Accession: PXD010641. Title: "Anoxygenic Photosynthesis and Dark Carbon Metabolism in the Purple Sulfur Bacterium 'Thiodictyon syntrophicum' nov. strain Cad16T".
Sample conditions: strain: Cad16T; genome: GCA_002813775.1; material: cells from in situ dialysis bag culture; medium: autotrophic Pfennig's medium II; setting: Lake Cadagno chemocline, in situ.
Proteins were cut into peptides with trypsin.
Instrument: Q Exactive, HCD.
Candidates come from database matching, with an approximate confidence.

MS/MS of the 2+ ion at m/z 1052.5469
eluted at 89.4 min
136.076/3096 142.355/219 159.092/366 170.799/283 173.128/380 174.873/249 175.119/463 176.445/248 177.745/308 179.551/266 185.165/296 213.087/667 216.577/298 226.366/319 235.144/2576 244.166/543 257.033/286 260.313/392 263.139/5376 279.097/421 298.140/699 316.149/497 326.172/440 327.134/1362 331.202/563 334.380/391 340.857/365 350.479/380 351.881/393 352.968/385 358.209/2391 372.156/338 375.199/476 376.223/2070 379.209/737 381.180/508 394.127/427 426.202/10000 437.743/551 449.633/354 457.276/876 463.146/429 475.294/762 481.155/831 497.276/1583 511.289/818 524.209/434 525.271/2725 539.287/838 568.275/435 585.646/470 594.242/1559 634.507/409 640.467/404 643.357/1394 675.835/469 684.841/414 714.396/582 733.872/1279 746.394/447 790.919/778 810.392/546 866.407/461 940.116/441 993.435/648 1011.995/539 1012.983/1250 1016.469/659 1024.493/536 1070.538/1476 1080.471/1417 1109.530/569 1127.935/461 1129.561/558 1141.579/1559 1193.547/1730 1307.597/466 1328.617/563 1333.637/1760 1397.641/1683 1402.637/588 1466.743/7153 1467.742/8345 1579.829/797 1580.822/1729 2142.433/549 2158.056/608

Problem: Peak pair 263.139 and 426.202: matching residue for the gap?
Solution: A difference of 163.063 is observed; it matches tyrosine (Y), residue mass 163.063.

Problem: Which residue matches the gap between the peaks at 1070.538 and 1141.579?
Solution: The gap amounts to 71.041; the matching residue is alanine (A) at residue mass 71.037.

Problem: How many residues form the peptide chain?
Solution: Residue count: 19.

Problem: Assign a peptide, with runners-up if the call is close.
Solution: VYYVLPDLANNQAWVGGPK, very strong

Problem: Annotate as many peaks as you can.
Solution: y2 244.166, y4 358.209, y5 457.276, y6 643.357, y7 714.396, y10 1070.538, y11 1141.579, y14 1466.743, y14++ 733.872, y15 1579.829, b2 263.139, b3 426.202, b4 525.271, a2 235.144, a4 497.276, int PD 213.087, int LPD 326.172, int YY 327.134, int YVL 376.223, int YYVL 539.287, imm. Y 136.076, imm. W 159.092, y14 M+1 1467.742

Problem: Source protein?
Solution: Lipoprotein (THSYN_11315, A0A2K8U7G6), residues 70 to 88.

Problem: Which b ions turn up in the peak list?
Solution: b2, b3 and b4.

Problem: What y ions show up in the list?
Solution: y2, y4, y5, y6, y7, y10, y11, y14 and y15.